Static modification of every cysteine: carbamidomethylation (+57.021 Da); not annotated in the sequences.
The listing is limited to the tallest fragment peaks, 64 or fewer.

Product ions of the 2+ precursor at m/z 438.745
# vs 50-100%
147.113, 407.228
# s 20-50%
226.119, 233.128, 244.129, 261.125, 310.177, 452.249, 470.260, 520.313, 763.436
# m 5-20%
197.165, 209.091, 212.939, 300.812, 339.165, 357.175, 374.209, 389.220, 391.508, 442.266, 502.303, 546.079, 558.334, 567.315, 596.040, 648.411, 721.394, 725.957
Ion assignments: [(147.113, "y1"), (233.128, "int(PY-CO)"), (244.129, "int(DK)"), (261.125, "int(PY)"), (310.177, "y2"), (339.165, "b3-H2O"), (357.175, "b3"), (374.209, "int(LPY)"), (389.220, "y3-H2O"), (407.228, "y3"), (442.266, "a4"), (452.249, "b4-H2O"), (470.260, "b4"), (502.303, "y4-H2O"), (520.313, "y4"), (567.315, "b5"), (648.411, "y5"), (763.436, "y6")]
Proposed sequence: (ac)-ADKLPYK
Reliability: firm, 99%
Close rivals: none in contention
Chemical formula: C41H65N9O12 | Explained intensity: 81% | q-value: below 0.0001 | Protein: Adenosylhomocysteinase (Ahcy, P10760) | Protein positions: 2-8 | Precursor neutral mass: 875.475 Da

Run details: Biological source: Rattus norvegicus. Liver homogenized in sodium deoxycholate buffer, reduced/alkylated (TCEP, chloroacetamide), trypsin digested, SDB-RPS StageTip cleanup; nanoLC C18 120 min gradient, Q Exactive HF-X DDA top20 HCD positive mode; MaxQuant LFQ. Conditions of this sample: strain: Sprague-Dawley; material: liver; treatment: disulfiram; dose: 100 mg/kg body weight; medium: standard diet; time: 12 weeks. Protease: trypsin. Acquired with HCD fragmentation.